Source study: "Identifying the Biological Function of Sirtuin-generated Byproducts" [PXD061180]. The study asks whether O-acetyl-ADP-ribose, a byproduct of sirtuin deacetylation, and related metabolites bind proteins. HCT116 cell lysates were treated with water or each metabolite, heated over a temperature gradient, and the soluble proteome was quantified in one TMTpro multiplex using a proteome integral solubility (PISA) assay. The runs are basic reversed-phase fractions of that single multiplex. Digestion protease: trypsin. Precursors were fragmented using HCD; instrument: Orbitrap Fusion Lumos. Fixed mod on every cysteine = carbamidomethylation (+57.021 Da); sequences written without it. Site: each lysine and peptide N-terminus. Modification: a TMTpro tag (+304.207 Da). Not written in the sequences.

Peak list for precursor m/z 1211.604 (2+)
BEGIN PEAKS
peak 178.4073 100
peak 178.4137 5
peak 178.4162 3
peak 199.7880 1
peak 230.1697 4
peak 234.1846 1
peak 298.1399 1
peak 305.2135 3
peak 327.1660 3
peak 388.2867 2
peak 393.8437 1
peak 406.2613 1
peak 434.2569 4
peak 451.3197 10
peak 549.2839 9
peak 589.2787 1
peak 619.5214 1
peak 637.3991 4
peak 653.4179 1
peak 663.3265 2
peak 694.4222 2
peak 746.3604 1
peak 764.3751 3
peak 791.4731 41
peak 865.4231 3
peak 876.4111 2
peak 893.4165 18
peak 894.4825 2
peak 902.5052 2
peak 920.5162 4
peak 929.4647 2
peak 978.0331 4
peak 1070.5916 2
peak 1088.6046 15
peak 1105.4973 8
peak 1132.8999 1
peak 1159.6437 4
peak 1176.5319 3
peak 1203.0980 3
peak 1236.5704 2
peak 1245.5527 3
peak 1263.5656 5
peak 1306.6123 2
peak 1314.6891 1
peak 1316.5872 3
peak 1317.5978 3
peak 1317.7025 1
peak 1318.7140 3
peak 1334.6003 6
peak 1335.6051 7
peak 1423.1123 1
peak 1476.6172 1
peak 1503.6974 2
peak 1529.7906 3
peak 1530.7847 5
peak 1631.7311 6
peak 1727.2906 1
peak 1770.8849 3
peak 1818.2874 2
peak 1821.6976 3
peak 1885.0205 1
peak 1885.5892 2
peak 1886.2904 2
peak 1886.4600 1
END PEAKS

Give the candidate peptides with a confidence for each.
{"EN[Deamidated]GGTEPDASAPAEPGWK": 0.99}

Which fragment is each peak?
int(PAE) at 298.14, intact tag at 305.21, int(ASAP) at 327.17, a1 at 406.26, b1 at 434.26, y1 at 451.32, b2 at 549.28, b3-17 at 589.28, y2 at 637.40, b4 at 663.33, y3 at 694.42, b5-18 at 746.36, b5 at 764.38, y4 at 791.47, a6 at 865.42, b6 at 893.42, y5-18 at 902.51, y5 at 920.52, y7-18 at 1070.59, y7 at 1088.60, b8 at 1105.50, y8 at 1159.64, b9 at 1176.53, parent-17^2+ at 1203.10, b10-18 at 1245.55, b10 at 1263.57, a11 at 1306.61, b11-18 at 1316.59, b11-18 isotope at 1317.60, y10 at 1317.70, b11 at 1334.60, b11 isotope at 1335.61, y12 at 1529.79, y12 isotope at 1530.78, b14 at 1631.73